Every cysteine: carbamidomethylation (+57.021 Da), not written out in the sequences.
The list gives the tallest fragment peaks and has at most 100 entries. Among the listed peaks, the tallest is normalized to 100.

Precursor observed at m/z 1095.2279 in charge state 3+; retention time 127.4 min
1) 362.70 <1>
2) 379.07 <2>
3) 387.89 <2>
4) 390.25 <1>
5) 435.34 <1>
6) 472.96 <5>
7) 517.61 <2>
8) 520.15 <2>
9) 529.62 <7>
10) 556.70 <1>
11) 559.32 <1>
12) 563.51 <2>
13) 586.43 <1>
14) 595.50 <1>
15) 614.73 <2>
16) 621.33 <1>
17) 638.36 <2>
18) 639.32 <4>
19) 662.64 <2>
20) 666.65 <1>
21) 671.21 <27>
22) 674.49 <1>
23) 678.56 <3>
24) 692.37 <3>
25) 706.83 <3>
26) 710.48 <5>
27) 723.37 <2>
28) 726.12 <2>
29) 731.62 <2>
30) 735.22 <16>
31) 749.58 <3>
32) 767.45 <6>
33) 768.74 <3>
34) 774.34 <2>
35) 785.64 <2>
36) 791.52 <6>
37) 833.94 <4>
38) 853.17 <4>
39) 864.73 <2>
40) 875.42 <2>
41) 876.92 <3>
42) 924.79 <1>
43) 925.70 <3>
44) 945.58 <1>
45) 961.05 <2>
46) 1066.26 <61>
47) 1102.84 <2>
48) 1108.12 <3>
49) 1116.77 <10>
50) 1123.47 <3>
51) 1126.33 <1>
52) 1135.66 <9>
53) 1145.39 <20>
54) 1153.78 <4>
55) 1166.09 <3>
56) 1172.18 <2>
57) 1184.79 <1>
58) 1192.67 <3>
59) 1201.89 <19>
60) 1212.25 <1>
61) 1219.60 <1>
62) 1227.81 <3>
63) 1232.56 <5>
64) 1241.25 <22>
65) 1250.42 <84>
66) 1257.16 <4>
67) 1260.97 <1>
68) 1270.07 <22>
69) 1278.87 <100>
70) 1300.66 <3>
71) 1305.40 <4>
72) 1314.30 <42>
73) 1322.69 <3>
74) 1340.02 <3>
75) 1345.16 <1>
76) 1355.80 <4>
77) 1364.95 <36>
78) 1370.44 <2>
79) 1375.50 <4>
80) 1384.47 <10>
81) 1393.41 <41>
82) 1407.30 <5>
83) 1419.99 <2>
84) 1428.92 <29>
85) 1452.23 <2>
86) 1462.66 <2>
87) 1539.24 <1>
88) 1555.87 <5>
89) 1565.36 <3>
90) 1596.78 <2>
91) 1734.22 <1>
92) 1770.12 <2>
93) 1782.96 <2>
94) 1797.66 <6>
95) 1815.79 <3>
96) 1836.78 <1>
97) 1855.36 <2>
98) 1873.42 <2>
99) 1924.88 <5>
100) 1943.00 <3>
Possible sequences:
1. GPSGEAGTAGPP(ox)GTPGPQGLLGAP(ox)GILGLP(ox)GSRGER	75%
Precursor neutral mass: 3282.662 Da
Annotation:
- 472.96: y9(2+)
- 639.32: b8-H2O
- 671.21: y13(2+)
- 735.22: y15(2+)
- 774.34: y7
- 791.52: y16(2+)
- 833.94: y26(3+)
- 1066.26: y22(2+)
- 1116.77: y23(2+)
- 1135.66: b14-H2O
- 1145.39: y24(2+)
- 1192.67: y25-H2O(2+)
- 1201.89: y25(2+)
- 1227.81: y12
- 1232.56: b15-H2O
- 1241.25: y26-H2O(2+)
- 1250.42: y26(2+) or b15
- 1270.07: y27-H2O(2+) or y27-NH3(2+)
- 1278.87: y27(2+)
- 1314.30: y28(2+)
- 1322.69: y13-H2O
- 1355.80: y29-H2O(2+)
- 1364.95: y29(2+)
- 1384.47: b32(2+) or y30-H2O(2+)
- 1393.41: y30(2+)
- 1428.92: y31(2+)
- 1565.36: y34(2+)
- 1815.79: b21

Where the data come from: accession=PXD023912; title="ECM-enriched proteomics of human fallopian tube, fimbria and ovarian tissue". Species of origin: Homo sapiens. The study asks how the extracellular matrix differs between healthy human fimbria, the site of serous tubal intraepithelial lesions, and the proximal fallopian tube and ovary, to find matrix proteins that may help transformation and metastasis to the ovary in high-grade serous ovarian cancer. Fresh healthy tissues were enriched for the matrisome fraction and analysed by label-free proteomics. Conditions of this sample: material: ovary; clinical group: healthy; extract: ECM-enriched fraction. Proteolysis: trypsin. Measured on Q Exactive. Fragment m/z values are accurate only to about 0.5.